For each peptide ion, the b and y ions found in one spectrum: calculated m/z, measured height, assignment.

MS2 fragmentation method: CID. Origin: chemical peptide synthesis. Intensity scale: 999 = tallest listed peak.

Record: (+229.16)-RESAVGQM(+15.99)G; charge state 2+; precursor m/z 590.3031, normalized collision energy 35
(223.075,200) = y2
(386.271,200) = b1
(479.269,999) = b7^2
(507.223,400) = y5
(515.314,599) = b2
(552.787,799) = b8^2
(772.451,400) = b5
(957.531,200) = b7

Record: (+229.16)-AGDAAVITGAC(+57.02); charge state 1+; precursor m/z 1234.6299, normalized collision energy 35
(358.229,20) = b2
(473.256,559) = b3
(544.293,230) = b4
(615.330,589) = b5
(714.398,999) = b6
(827.482,899) = b7
(928.530,400) = b8
(985.552,350) = b9
(1056.589,839) = b10

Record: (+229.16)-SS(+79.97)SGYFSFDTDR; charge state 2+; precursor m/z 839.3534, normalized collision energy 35
(317.202,20) = b1
(391.194,90) = y3
(484.201,20) = b2
(506.221,20) = y4
(571.233,10) = b3
(597.757,10) = y10^2
(628.254,10) = b4
(653.289,20) = y5
(681.256,10) = y11^2
(740.321,70) = y6
(791.317,999) = b5
(887.389,50) = y7
(938.386,40) = b6
(1050.453,30) = y8
(1107.474,40) = y9
(1172.486,20) = b8
(1194.506,110) = y10
(1287.513,60) = b9
(1388.561,10) = b10
(1503.588,40) = b11

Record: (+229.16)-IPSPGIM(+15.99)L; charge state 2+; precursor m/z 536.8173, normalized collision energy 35
(279.137,545) = y2
(343.254,393) = b1
(392.221,30) = y3
(449.243,30) = y4
(527.339,848) = b3
(546.296,635) = y5
(681.413,61) = b5
(730.380,242) = y7
(794.497,999) = b6
(941.533,61) = b7

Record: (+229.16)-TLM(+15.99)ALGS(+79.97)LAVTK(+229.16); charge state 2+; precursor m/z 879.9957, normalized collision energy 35
(331.218,140) = b1
(376.276,999) = y1
(444.302,140) = b2
(464.259,30) = y6^2
(477.323,430) = y2
(492.770,40) = y7^2
(549.312,20) = y8^2
(576.392,260) = y3
(584.831,100) = y9^2
(591.337,160) = b3
(647.429,300) = y4
(658.348,80) = y10^2
(662.374,200) = b4
(714.890,180) = y11^2
(760.513,490) = y5
(775.459,380) = b5
(832.480,779) = b6
(927.511,90) = y6
(984.533,150) = y7
(999.478,150) = b7
(1097.617,130) = y8
(1112.562,30) = b8
(1168.654,160) = y9
(1183.599,150) = b9
(1282.668,180) = b10
(1315.689,90) = y10
(1383.716,170) = b11
(1428.773,50) = y11

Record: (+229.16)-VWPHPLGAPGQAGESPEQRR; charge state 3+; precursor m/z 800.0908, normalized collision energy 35
(230.143,81) = y3^2
(329.239,163) = b1
(343.191,35) = y5^2
(375.218,58) = b4^2
(386.707,128) = y6^2
(423.745,12) = b5^2
(451.228,46) = y7^2
(459.279,58) = y3
(480.287,35) = b6^2
(508.798,58) = b7^2
(515.318,290) = b2
(544.316,128) = b8^2
(579.286,46) = y10^2
(588.321,23) = y4
(592.843,23) = b9^2
(607.797,93) = y11^2
(612.371,46) = b3
(621.353,70) = b10^2
(656.324,151) = y12^2
(685.374,105) = y5
(691.842,46) = y13^2
(720.353,70) = y14^2
(720.901,349) = b12^2
(749.430,325) = b4
(772.406,186) = y6
(776.895,232) = y15^2
(813.933,46) = b14^2
(825.421,407) = y16^2
(846.482,46) = b5
(857.449,46) = b15^2
(893.951,128) = y17^2
(901.449,46) = y7
(905.976,46) = b16^2
(942.477,999) = y18^2
(958.470,23) = y8
(959.566,128) = b6
(970.497,128) = b17^2
(1016.588,58) = b7
(1029.507,35) = y9
(1034.526,23) = b18^2
(1035.517,488) = y19^2
(1087.625,116) = b8
(1112.577,186) = b19^2
(1157.566,12) = y10
(1214.587,12) = y11
(1241.699,23) = b10
(1311.640,35) = y12
(1369.758,12) = b11
(1382.677,12) = y13
(1440.795,12) = b12
(1626.859,35) = b14

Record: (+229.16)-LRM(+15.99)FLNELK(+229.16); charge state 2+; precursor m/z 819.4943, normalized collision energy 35
(343.254,21) = b1
(376.276,770) = y1
(489.360,999) = y2
(499.355,291) = b2
(510.797,21) = b6^2
(570.320,42) = y7^2
(575.318,208) = b7^2
(618.402,208) = y3
(631.860,125) = b8^2
(646.391,104) = b3
(648.371,42) = y8^2
(732.445,333) = y4
(793.459,104) = b4
(845.529,62) = y5
(906.543,104) = b5
(992.598,250) = y6
(1020.586,166) = b6
(1139.633,146) = y7
(1149.629,562) = b7
(1262.713,479) = b8
(1295.734,42) = y8

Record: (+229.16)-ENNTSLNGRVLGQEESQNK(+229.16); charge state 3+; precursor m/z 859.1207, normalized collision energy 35
(359.213,200) = b1
(376.276,300) = y1
(473.256,200) = b2
(490.319,266) = y2
(587.299,200) = b3
(608.318,400) = b9^2
(618.377,200) = y3
(631.333,33) = y9^2
(657.852,166) = b10^2
(688.346,266) = b4
(705.409,799) = y4
(714.394,266) = b11^2
(742.905,133) = b12^2
(758.918,100) = y11^2
(775.378,233) = b5
(787.428,200) = y12^2
(806.934,500) = b13^2
(834.452,533) = y5
(844.450,566) = y13^2
(871.455,566) = b14^2
(888.462,233) = b6
(900.992,133) = y14^2
(935.976,866) = b15^2
(944.508,333) = y15^2
(963.494,233) = y6
(979.492,166) = b16^2
(995.032,266) = y16^2
(1002.505,233) = b7
(1043.522,333) = b17^2
(1052.053,266) = y17^2
(1059.527,67) = b8
(1091.553,200) = y7
(1100.543,833) = b18^2
(1109.075,999) = y18^2
(1148.574,433) = y8
(1215.628,67) = b9
(1261.659,200) = y9
(1314.696,67) = b10
(1360.727,200) = y10
(1427.780,67) = b11
(1870.946,33) = b15

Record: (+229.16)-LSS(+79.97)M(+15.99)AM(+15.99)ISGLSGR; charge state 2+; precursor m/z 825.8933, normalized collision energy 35
(232.140,10) = y2
(288.659,60) = y6^2
(319.172,280) = y3
(343.254,529) = b1
(345.201,80) = y7^2
(418.718,40) = y8^2
(430.286,320) = b2
(432.257,120) = y4
(454.237,60) = y9^2
(489.278,450) = y5
(527.755,30) = y10^2
(576.310,999) = y6
(597.285,150) = b3
(611.254,70) = y11^2
(654.770,150) = y12^2
(689.394,919) = y7
(744.320,879) = b4
(815.357,170) = b5
(836.429,280) = y8
(907.467,350) = y9
(962.393,380) = b6
(1054.502,779) = y10
(1075.477,649) = b7
(1162.509,150) = b8
(1219.530,110) = b9
(1221.500,110) = y11
(1308.532,200) = y12
(1332.614,250) = b10
(1419.646,50) = b11
(1476.668,140) = b12

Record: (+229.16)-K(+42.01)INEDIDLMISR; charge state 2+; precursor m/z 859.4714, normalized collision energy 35
(262.151,10) = y2
(375.235,20) = y3
(400.276,280) = b1
(492.782,20) = b6^2
(506.276,40) = y4
(513.360,140) = b2
(550.295,30) = b7^2
(603.295,10) = y10^2
(606.837,10) = b8^2
(619.360,999) = y5
(627.403,100) = b3
(672.358,10) = b9^2
(728.900,40) = b10^2
(734.387,60) = y6
(756.445,140) = b4
(772.416,10) = b11^2
(847.471,310) = y7
(871.472,470) = b5
(962.498,90) = y8
(984.556,70) = b6
(1091.540,40) = y9
(1099.583,819) = b7
(1205.583,190) = y10
(1212.667,100) = b8
(1318.667,220) = y11
(1343.708,80) = b9
(1456.792,40) = b10
(1543.824,40) = b11

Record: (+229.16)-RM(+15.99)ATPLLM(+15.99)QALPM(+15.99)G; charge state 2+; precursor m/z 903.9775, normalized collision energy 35
(320.127,340) = y3
(386.271,20) = b1
(433.212,50) = y4
(514.810,30) = b7^2
(588.328,50) = b8^2
(604.344,40) = b3
(632.307,10) = y6
(652.357,100) = b9^2
(687.875,360) = b10^2
(705.392,140) = b4
(744.417,999) = b11^2
(779.343,20) = y7
(792.944,60) = b12^2
(802.444,60) = b5
(866.461,150) = b13^2
(915.528,40) = b6
(1028.612,100) = b7
(1102.563,90) = y10
(1175.648,60) = b8
(1203.611,10) = y11
(1303.706,30) = b9
(1374.744,50) = b10
(1487.828,500) = b11